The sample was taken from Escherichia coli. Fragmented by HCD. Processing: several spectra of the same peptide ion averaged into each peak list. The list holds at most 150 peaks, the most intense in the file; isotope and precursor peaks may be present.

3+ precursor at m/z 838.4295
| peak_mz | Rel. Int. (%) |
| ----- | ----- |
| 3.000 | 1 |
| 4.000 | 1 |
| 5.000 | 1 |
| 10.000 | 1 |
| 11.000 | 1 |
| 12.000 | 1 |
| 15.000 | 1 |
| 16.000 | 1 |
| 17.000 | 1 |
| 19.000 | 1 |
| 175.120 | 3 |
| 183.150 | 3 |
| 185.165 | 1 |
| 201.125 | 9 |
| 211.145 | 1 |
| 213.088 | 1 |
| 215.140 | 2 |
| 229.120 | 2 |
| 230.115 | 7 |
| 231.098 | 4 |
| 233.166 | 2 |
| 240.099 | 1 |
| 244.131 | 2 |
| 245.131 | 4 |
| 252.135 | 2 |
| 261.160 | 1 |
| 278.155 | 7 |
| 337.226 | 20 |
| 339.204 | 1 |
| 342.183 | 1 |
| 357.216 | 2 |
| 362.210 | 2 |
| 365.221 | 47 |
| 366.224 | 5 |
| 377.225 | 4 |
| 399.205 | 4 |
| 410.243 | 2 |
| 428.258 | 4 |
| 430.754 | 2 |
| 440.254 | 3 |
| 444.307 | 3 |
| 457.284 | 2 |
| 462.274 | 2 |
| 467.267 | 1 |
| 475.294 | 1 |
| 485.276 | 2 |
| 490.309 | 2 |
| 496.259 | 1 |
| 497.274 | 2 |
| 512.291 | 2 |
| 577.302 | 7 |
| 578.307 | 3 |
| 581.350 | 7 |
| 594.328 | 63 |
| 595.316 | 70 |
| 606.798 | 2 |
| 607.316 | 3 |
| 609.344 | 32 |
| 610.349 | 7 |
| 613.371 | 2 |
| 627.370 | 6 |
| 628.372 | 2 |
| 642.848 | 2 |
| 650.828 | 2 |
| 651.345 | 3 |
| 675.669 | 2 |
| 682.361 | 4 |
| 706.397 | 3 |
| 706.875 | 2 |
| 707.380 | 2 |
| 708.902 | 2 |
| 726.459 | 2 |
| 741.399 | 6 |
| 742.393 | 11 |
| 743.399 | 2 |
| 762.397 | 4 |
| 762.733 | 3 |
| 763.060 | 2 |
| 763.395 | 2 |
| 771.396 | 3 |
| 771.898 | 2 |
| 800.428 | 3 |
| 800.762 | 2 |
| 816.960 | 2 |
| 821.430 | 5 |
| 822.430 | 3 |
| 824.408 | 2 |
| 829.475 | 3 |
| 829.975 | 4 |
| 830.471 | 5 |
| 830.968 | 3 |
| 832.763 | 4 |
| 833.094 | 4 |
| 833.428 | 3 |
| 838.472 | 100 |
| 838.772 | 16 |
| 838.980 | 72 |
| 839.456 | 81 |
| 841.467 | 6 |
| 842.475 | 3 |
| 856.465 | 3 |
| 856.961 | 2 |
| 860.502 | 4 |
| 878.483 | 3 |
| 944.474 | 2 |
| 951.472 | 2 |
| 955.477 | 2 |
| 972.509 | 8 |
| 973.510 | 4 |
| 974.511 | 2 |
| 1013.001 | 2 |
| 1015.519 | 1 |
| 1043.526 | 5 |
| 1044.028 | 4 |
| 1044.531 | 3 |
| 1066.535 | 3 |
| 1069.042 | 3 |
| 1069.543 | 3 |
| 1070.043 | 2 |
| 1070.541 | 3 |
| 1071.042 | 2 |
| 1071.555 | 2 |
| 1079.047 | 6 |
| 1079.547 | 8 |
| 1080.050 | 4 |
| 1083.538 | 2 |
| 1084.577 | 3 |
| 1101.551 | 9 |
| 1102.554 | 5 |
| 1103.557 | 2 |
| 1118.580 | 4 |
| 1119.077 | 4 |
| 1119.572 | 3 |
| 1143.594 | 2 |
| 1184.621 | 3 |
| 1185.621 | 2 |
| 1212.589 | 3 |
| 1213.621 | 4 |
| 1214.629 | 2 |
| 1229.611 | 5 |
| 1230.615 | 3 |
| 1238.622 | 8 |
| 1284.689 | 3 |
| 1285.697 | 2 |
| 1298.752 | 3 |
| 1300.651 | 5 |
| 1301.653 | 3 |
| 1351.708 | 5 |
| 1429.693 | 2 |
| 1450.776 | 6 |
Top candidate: DLKAGKITEQEAQEMVDHLVMK (high, 99%)
PTMs: none
Monoisotopic mass: 2512.2665 Da
Explained intensity: 23%
Protein: Formate acetyltransferase 1 (pflB, P09373)
Position in protein: 291-312
Protein's organism: Escherichia coli
Residues the ladder does not order: D1-L2, T8-Q10, M21-K22
Fragment matches:
278.155  y_2
377.225  y_3
490.309  y_4
627.370  y_5
742.393  y_6
841.467  y_7
972.509  y_8
1101.551  y_9
1229.611  y_10
1300.651  y_11
650.828  y_11++
1429.693  y_12
1043.526  y_18++
1079.047  y_19++
229.120  b_2
357.216  b_3
428.258  b_4
485.276  b_5
613.371  b_6
726.459  b_7
1284.689  b_12
642.848  b_12++
706.875  b_13++
771.396  b_14++
1069.042  b_19++
1118.580  b_20++
955.477  y_8-NH3
1083.538  y_9-H2O
1212.589  y_10-NH3
606.798  y_10-NH3++
339.204  b_3-H2O
410.243  b_4-H2O
467.267  b_5-H2O
762.397  b_14-H2O++
201.125  a_2
457.284  a_5
832.763  p-NH3+++
628.372  y_5 13C
707.380  b_13++ 13C
743.399  y_6 13C
771.898  b_14++ 13C
833.094  p-NH3+++ 13C
833.428  p-NH3+++ 13C2
842.475  y_7 13C
973.510  y_8 13C
974.511  y_8 13C2
1044.028  y_18++ 13C
1044.531  y_18++ 13C2
1069.543  b_19++ 13C
1070.043  b_19++ 13C2
1070.541  b_19++ 13C3
1079.547  y_19++ 13C
1080.050  y_19++ 13C2
1102.554  y_9 13C
1103.557  y_9 13C2
1119.077  b_20++ 13C
1119.572  b_20++ 13C2
1230.615  y_10 13C
1285.697  b_12 13C
1301.653  y_11 13C